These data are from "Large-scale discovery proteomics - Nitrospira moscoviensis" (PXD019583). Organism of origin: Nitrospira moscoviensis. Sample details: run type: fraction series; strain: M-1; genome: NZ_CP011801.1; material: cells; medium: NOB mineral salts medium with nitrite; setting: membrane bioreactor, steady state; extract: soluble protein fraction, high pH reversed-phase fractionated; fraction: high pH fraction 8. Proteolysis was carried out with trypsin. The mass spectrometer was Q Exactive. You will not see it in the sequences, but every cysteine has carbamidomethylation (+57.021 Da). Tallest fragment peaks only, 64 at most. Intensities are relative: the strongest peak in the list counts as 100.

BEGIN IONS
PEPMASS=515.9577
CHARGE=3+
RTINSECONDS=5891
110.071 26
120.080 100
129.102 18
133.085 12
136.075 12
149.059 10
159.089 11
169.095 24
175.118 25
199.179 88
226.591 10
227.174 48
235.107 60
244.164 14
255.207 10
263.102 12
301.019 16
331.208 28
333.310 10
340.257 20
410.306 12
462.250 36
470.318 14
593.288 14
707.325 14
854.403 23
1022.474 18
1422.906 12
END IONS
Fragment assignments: [(175.12, "y(1) +R"), (331.21, "y(3) +GV"), (462.25, "y(4) +M"), (593.29, "y(5) +M"), (707.33, "y(6) +N"), (854.40, "y(7) +F"), (1022.47, "y(9) +PA"), (227.17, "b(2) +LI"), (340.26, "b(3) +L"), (199.18, "a(2)"), (169.10, "internal-AP"), (120.08, "F immonium")]
Leading candidate: LILIAPAFNMMGVR
Reliability: 0.99
Also possible: -
Mods: none
Formula: C71H120N18O16S2
Calculated mass: 1544.8571 Da
Precursor error: -3.8 ppm
Explained intensity: 63%
Bond coverage: 9 of 13
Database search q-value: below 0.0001
Source protein: Serine aminopeptidase S33 domain-containing protein (NITMOv2_4849, A0A0K2GKR5)
Residues: 123-136
Protein's organism: Nitrospira moscoviensis
Measured neutral mass: 1544.851 Da